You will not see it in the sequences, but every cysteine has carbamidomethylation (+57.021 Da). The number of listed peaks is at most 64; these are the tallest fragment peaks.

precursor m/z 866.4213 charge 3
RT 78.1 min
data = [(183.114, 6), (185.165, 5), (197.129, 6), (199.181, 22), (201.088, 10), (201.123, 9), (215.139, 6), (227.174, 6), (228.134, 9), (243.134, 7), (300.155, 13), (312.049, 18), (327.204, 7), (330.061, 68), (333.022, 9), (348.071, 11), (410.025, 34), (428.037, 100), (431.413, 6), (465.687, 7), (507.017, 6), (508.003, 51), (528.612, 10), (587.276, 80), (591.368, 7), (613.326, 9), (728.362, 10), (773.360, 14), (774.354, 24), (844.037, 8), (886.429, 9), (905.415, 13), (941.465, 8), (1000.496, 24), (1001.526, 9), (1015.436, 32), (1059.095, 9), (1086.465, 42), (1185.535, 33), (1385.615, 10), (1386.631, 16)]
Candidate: DRLIDDGDDAVAEVLNLWPEADR (0.90)
Mods: none
Precursor error: +0.6 ppm
Matched intensity: 36%
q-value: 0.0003
Precursor neutral mass: 2596.242 Da
Explained peaks: 587.276 (y5), 773.360 (y6), 886.429 (y7), 1000.496 (y8), 613.326 (b5), 728.362 (b6), 1015.436 (b9), 1086.465 (b10), 1185.535 (b11), 1385.615 (b13), 300.155 (int VAE), 327.204 (int VLN)

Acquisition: The proteins had been digested by trypsin.